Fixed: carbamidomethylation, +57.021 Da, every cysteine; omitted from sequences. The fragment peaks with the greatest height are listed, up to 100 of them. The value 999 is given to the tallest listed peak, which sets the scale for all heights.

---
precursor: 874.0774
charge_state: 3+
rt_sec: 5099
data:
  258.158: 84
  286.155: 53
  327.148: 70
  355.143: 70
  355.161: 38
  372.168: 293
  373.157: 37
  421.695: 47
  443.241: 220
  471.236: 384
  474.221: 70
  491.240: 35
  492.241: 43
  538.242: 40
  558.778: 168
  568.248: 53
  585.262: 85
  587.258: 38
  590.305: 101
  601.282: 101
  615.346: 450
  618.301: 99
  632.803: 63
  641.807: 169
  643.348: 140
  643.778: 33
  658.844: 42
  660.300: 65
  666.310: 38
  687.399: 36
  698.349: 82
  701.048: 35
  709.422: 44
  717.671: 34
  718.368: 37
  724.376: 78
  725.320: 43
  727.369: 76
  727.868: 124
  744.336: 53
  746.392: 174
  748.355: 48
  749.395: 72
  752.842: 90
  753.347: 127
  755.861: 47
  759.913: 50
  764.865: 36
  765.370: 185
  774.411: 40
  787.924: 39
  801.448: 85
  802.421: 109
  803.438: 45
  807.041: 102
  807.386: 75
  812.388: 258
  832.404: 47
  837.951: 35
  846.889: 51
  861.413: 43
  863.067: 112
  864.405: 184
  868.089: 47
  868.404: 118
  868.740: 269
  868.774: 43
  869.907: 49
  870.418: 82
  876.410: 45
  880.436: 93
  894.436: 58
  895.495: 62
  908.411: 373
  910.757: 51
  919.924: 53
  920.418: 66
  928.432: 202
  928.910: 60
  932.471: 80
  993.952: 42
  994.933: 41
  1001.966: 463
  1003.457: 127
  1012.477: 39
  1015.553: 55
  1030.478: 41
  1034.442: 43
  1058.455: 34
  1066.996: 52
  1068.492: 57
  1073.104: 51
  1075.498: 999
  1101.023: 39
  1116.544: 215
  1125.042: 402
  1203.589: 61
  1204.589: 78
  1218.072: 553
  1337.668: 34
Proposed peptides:
1) GQWVFFQNCHLSPSWMPTLER | 99%
Formula: C120H170N32O31S2; Calculated monoisotopic mass: 2619.2151 Da; Explained intensity: 66%; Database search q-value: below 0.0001; Measured neutral mass: 2619.210 Da
Annotation:
286.155  y2-H2O
355.143  b3-NH3
372.168  b3
443.241  a4
471.236  b4
558.778  y9++
601.282  b5-NH3
615.346  y5
618.301  b5
643.778  b10-H2O++
658.844  y11++
718.368  y12-H2O++
727.369  y12++
727.868  y12++ 13C
744.336  b12-NH3++
746.392  y6
748.355  b6-NH3
752.842  b12++
753.347  b12++ 13C
765.370  b6
807.386  y13++
812.388  y19+++
864.405  y14++
868.089  prec-H2O+++
868.404  prec-NH3+++
868.740  prec-NH3+++ 13C
876.410  b7-NH3
919.924  y15-NH3++
920.418  y15-NH3++ 13C
928.432  y15++
928.910  b15-H2O++
932.471  y7
994.933  b16-NH3++
1001.966  y16++
1003.457  b16++
1066.996  y17-NH3++
1075.498  y17++
1116.544  y9
1125.042  y18++
1203.589  y10
1204.589  y10 13C
1218.072  y19++

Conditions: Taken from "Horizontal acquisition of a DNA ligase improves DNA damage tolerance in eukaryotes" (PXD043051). The specimen is from Adineta vaga. Sample details: material: whole animal soluble protein extract. The protease here was trypsin. Data acquired on timsTOF Pro.